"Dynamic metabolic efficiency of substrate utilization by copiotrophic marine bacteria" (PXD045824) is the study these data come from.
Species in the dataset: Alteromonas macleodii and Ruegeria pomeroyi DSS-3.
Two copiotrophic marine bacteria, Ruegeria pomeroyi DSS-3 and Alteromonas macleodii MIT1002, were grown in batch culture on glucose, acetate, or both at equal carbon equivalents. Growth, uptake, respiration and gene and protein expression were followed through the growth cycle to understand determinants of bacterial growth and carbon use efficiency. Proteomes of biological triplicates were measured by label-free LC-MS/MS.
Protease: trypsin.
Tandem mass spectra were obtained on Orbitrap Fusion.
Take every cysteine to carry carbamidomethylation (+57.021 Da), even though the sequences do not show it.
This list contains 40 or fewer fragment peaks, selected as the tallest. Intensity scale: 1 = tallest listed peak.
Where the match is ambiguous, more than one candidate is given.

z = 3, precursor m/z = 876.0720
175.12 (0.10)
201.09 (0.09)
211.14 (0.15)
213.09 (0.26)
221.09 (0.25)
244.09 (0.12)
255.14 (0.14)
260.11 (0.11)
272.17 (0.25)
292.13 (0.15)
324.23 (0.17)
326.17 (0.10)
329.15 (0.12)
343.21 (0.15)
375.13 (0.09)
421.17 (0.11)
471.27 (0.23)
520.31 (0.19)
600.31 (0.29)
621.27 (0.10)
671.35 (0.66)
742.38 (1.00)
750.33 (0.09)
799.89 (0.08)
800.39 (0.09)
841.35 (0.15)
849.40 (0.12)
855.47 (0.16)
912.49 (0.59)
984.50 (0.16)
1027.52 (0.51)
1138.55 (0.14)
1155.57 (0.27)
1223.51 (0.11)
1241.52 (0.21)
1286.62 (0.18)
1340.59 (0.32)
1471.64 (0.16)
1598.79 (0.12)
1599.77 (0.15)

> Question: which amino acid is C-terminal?
R, arginine.

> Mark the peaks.
* 175.12 = y1+
* 201.09 = internal-AE
* 213.09 = internal-PD
* 221.09 = b2+
* 244.09 = internal-QD
* 255.14 = y2-NH3+
* 260.11 = internal-MQ
* 272.17 = y2+
* 292.13 = b3+
* 329.15 = internal-AEQ
* 343.21 = y3+
* 375.13 = internal-MQD
* 421.17 = b4+
* 471.27 = y4+
* 600.31 = y5+
* 621.27 = b12++
* 671.35 = y6+
* 742.38 = y7+
* 841.35 = b8+
* 855.47 = y8+
* 912.49 = y9+
* 1027.52 = y10+
* 1138.55 = y11-NH3+
* 1155.57 = y11+
* 1223.51 = b12-H2O+
* 1241.52 = b12+
* 1286.62 = y12+
* 1340.59 = b13+
* 1471.64 = b14+

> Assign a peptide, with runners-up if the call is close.
* YGAEAPDHPMTAVMQDGLAAEQAPR [0.99]

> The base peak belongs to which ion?
The m/z 742.38 peak is y7+, meaning the last 7 residues (AAEQAPR), charge 1+.

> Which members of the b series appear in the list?
b2, b3, b4, b8, b12, b13 and b14.

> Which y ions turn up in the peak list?
y1, y2, y3, y4, y5, y6, y7, y8, y9, y10, y11 and y12.